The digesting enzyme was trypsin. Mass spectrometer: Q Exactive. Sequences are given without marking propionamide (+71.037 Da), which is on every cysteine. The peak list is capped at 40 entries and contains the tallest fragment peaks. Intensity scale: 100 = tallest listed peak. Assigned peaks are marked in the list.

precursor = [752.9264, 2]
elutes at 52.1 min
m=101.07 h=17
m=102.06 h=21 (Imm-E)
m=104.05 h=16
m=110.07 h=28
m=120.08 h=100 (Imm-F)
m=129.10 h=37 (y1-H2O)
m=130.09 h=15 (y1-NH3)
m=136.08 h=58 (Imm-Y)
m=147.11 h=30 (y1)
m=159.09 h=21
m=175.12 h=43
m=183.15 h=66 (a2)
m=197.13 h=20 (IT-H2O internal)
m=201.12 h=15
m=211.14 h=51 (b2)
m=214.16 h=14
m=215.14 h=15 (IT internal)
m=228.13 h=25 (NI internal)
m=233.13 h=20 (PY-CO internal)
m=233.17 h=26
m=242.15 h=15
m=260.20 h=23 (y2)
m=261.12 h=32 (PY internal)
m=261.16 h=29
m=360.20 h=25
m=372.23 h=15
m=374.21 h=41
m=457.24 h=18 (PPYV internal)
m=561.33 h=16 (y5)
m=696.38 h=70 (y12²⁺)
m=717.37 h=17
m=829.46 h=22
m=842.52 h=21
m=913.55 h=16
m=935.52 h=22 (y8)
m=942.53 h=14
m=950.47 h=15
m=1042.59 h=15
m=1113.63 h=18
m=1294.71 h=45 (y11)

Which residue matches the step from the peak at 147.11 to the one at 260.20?
The residue matching the gap of 113.09 is leucine or isoleucine (L/I), residue mass 113.08.

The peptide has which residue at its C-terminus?
Lysine (K)

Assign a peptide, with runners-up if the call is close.
LPPYVFNITAELK - 0.99

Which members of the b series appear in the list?
b2.

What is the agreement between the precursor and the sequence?
Against the calculated m/z of 752.9241, the error is +3.0 ppm.

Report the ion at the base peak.
That's Imm-F at m/z 120.08, in other words the immonium ion of phenylalanine.